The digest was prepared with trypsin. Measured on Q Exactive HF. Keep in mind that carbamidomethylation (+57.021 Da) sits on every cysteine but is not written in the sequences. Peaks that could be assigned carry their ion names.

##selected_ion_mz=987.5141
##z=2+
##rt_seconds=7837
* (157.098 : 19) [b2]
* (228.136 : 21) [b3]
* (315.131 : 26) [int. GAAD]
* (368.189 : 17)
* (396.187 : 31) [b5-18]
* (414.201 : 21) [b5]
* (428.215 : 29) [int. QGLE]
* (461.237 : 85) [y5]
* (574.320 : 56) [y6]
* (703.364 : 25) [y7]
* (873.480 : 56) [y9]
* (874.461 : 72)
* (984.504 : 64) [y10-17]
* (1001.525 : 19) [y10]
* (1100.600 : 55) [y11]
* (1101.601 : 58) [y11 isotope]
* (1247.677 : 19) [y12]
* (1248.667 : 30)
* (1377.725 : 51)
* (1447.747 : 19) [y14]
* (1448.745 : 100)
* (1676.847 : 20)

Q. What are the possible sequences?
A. {"VGAADLAEFVQGLEIGDAAK": "very strong"}

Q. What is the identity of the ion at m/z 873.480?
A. m/z 873.480 is labelled y9, which refers to the last 9 residues (GLEIGDAAK), charge 1+.